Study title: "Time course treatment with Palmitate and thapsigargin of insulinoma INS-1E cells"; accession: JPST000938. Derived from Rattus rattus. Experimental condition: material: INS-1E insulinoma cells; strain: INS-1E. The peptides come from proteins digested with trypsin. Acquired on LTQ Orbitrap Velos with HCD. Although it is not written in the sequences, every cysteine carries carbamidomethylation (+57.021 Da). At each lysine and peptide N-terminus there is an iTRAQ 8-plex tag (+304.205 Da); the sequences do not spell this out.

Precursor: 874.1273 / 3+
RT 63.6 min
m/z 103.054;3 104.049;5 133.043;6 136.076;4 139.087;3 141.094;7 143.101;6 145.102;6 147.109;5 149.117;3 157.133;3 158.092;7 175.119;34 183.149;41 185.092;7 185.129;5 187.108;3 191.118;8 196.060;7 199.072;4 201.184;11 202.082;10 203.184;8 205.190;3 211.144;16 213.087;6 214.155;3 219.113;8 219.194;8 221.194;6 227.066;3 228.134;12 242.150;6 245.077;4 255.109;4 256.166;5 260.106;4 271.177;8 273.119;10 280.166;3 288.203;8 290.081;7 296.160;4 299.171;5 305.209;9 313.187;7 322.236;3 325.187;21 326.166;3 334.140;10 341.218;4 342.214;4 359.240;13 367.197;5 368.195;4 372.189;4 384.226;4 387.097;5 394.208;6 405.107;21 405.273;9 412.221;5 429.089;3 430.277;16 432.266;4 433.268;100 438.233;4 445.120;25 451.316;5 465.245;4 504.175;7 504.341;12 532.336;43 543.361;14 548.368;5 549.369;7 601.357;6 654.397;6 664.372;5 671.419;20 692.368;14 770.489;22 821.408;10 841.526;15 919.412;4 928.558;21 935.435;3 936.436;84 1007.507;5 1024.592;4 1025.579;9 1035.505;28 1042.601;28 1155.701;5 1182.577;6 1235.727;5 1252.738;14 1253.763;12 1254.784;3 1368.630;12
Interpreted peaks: 133.043 (imm C(cam)) | 157.133 (internal LA-CO) | 158.092 (y1-NH3) | 175.119 (y1) | 183.149 (internal PL-CO) | 185.092 (internal DP-CO) | 185.129 (internal LA) | 191.118 (internal FA-CO) | 202.082 (internal NS) | 211.144 (internal PL) | 213.087 (internal DP) | 214.155 (internal QL-CO) | 219.113 (internal FA) | 227.066 (internal ED-H2O) | 228.134 (internal LN) | 242.150 (internal QL) | 245.077 (internal ED) | 255.109 (internal NSA-H2O) | 256.166 (internal LAA) | 260.106 (internal VC) | 271.177 (y2-NH3) | 273.119 (internal NSA) | 288.203 (y2) | 290.081 (internal CE) | 299.171 (internal AVQ) | 305.209 (cleaved tag) | 313.187 (internal QLA) | 325.187 (internal PLN) | 326.166 (internal DPL) | 334.140 (internal FAD) | 341.218 (internal VQL) | 342.214 (y3-NH3) | 359.240 (y3) | 372.189 (internal NSAV) | 384.226 (internal QLAA) | 387.097 (internal CED-H2O) | 405.107 (internal CED) | 405.273 (a1) | 412.221 (internal PLNS) | 430.277 (y4) | 433.268 (b1) | 504.175 (internal VCED) | 504.341 (a2) | 532.336 (b2) | 543.361 (y5) | 654.397 (y6-NH3) | 664.372 (a3) | 671.419 (y6) | 692.368 (b3) | 770.489 (y7) | 821.408 (b4) | 841.526 (y8) | 919.412 (b5-NH3) | 928.558 (y9) | 936.436 (b5) | 1007.507 (a6) | 1024.592 (y10-H2O) | 1025.579 (y10-NH3) | 1035.505 (b6) | 1042.601 (y10) | 1182.577 (b7) | 1252.738 (y12) | 1368.630 (b9)
Best candidate: QVCEDVFADPLNSAVQLAALR
Conf.: 0.99
Also possible: nothing close
Mods: only the fixed ones; Precursor error: -1.2 ppm; Explained intensity: 80%; Bonds covered: 18 of 20; Neutral mass: 2619.360 Da